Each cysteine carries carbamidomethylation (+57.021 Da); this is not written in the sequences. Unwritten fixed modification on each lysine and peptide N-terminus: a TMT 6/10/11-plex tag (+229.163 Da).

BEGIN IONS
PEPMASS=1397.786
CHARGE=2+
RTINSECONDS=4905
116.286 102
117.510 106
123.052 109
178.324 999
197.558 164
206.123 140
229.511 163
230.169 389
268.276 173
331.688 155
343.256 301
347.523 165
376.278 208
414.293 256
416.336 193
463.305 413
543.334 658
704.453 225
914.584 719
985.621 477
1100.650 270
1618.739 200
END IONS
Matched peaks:
cleaved tag 230.169
b(1) 343.256
y(1) 376.278
b(2) 414.293
y(2) 463.305
b(3) 543.334
y(4) 704.453
y(6) 914.584
y(7) 985.621
y(8) 1100.650
Hits: {"LAEPQSQGNSQVLLDAPIQLSK": "90%"}
Modified residues: only the fixed ones
Matched intensity: 59%
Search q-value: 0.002
Protein match: ATP-binding cassette sub-family F member 3 (ABCF3, Q9NUQ8)
Neutral mass: 2793.557 Da

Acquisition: Species sampled: Homo sapiens. The sample: material: cultured cells. Digested with trypsin. The instrument was Orbitrap Fusion Lumos, and the fragmentation method was HCD.